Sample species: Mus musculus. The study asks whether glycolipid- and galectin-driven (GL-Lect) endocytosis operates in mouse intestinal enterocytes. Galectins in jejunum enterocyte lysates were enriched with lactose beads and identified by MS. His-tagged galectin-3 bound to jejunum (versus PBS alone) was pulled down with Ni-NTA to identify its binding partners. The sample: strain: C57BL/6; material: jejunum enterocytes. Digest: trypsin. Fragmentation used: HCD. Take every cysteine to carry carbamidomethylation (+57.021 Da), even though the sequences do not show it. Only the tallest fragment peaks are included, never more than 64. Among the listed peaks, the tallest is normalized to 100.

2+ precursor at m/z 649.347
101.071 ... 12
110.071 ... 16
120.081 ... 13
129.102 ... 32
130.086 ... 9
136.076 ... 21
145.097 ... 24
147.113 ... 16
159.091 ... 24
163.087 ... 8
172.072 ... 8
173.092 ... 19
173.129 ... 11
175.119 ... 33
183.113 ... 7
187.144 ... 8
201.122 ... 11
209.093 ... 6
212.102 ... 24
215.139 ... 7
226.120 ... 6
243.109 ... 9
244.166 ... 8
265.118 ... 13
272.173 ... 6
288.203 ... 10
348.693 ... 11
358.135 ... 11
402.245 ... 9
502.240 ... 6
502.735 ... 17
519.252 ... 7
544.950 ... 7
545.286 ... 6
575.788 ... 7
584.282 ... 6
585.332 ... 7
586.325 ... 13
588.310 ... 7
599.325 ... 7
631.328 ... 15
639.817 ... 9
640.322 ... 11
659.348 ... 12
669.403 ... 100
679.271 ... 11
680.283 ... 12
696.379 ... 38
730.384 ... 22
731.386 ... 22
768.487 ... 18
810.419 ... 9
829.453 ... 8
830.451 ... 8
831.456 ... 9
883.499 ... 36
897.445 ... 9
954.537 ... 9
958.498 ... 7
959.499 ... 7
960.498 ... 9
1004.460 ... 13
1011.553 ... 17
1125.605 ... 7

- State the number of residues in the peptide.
  Residues: 13.

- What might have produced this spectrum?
  1) TANGADVPQGVIR (confident)

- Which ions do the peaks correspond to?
  101.07: imm. Q
145.10: a2
173.09: b2
175.12: y1
243.11: internal ANG
288.20: y2
358.14: internal NGAD
669.40: y6
883.50: y8
954.54: y9
1011.55: y10
1125.61: y11

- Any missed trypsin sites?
  None.

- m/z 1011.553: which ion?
  The ion at m/z 1011.553 is y10, corresponding to the last 10 residues (GADVPQGVIR), charge 1+.

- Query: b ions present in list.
  b2.

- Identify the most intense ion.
  The peak at m/z 669.403 belongs to y6, i.e. the last 6 residues (PQGVIR), charge 1+.